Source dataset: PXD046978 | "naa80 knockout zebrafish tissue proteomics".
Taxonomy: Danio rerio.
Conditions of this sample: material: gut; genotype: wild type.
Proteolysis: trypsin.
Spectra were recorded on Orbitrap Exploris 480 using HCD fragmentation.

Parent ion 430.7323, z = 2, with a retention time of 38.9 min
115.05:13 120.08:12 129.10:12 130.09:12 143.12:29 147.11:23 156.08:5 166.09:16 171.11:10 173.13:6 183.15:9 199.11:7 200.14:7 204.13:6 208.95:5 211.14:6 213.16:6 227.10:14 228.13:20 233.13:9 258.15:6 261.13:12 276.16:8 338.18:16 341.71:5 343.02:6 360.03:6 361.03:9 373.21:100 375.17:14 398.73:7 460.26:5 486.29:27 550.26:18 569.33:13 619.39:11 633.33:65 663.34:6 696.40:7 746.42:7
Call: GGIM[+15.9949]IPEK 99%
Molecular formula: C37H65N9O12S
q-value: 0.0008
Order taken from the database: none
Explained peaks:
115.05  b2
129.10  y1-H2O
130.09  y1-NH3
143.12  int(GI-CO)
147.11  y1
171.11  int(GI)
183.15  int(IP-CO)
199.11  int(PE-CO)
200.14  a3
211.14  int(IP)
227.10  int(PE)
228.13  b3
233.13  int(IM[+15.9949]-CO)
258.15  y2-H2O
261.13  int(IM[+15.9949])
276.16  y2
373.21  y3
375.17  b4
398.73  precursor-CH4SO^2
486.29  y4
569.33  y5-CH4SO
633.33  y5
746.42  y6